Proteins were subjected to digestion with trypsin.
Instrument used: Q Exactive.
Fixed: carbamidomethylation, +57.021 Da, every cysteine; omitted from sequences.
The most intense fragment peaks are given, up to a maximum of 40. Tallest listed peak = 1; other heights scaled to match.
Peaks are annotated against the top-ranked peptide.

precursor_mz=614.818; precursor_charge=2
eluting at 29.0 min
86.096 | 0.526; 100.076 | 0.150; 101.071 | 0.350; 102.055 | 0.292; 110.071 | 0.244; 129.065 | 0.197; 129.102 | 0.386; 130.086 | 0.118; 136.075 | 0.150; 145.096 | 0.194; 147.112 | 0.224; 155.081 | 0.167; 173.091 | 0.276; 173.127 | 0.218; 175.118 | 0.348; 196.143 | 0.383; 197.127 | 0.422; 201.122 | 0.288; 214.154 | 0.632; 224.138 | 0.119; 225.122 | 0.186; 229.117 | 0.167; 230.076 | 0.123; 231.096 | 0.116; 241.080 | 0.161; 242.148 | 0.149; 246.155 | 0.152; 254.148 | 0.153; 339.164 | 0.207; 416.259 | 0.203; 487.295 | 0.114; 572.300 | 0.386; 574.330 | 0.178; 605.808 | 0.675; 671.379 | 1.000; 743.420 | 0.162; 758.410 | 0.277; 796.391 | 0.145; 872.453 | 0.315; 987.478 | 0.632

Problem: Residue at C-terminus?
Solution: Arginine (R).

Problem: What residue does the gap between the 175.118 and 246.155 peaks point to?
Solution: A difference of 71.037 is observed; it matches alanine (A), residue mass 71.037.

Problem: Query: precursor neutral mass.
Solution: The expression (m/z − 1.00728) × 2 evaluates to 1227.621 Da.

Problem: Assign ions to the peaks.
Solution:
y1 +R	175.118
y2 +A	246.155
y4 +GI	416.259
y5 +A	487.295
y6 +S	574.330
y7 +P	671.379
y8 +S	758.410
y9 +N	872.453
y10 +D	987.478
b2 +QI	242.148
b2-18	224.138
b2-17	225.122
b3-18	339.164
a1	101.071
a2	214.154
precursor-18^2+	605.808
internal AG	129.065
internal ID-28	201.122
internal ID	229.117
internal DN	230.076
L/I immonium	86.096

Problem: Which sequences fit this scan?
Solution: QIDNSPSAGIAR [99%]